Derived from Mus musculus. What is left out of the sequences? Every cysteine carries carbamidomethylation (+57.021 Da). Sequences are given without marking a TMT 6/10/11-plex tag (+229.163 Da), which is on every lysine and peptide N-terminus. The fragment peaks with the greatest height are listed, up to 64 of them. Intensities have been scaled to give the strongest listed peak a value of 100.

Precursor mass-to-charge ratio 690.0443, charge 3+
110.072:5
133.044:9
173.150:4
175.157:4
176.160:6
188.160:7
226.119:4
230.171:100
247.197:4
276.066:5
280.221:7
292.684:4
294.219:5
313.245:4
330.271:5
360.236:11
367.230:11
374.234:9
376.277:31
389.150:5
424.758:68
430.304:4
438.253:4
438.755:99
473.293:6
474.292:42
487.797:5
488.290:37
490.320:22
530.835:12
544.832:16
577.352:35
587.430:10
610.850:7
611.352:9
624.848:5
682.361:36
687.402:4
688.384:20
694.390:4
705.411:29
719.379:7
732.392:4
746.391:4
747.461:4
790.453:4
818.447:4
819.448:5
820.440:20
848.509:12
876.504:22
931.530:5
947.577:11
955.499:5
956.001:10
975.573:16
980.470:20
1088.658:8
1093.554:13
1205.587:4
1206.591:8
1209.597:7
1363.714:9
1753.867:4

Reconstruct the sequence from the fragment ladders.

The neutral mass of the precursor (m/z 690.0443, 3+) is 2067.111 Da.

In the y series, reading runs from the C-terminus and begins at water plus a proton (19.018):
y1 376.277: +357.259 = K(+229.16)
y2 490.320: +114.043 = N
y3 577.352: +87.032 = S
y4 705.411: +128.059 = Q
y5 820.440: +115.029 = tentatively D
y6 980.470: +160.030 = C(+57.02)
y7 1093.554: +113.084 = L/I
Gap from the last y ion to MH+: 974.56 = a gap, not read here

b ladder, starting at 1.007 for a proton, read from the N-terminus:
b1 587.430: +586.423 = K(+229.16) with the terminal +229.16
b2 747.461: +160.031 = C(+57.02)
b3 876.504: +129.043 = E
b4 975.573: +99.069 = V
b5 1088.658: +113.085 = L/I
b7 1363.714: +275.056 = a gap that could be C(+57.02) + D

Partial sequence: KCEVLC[115.029]QSNK. Each L may be isoleucine.

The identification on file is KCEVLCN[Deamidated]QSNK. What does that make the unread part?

N[Deamidated] weighs 115.027, for the gap of 115.029.
Peptide mass: 2067.106 Da (calculated).

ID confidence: high, 99%
Peak annotations: 230.17 is whole tag, 438.76 is b3^2, 488.29 is b4^2, 682.36 is b7^2, 577.35 is y3, 376.28 is y1, 705.41 is y4, 876.50 is b3, 490.32 is y2, 980.47 is y6, 820.44 is y5, 688.38 is y4-17, 544.83 is b5^2, 975.57 is b4, 1093.55 is y7, 848.51 is a3, 947.58 is a4, 587.43 is b1, 133.04 is immonium C(cam), 374.23 is b2^2, 1363.71 is b7, 1088.66 is b5, 473.29 is y2-17, 624.85 is b6^2, 294.22 is b1^2, 389.15 is internal-CEV, 276.07 is internal-CN[Deamidated], 746.39 is b8^2, 687.40 is y4-18, 747.46 is b2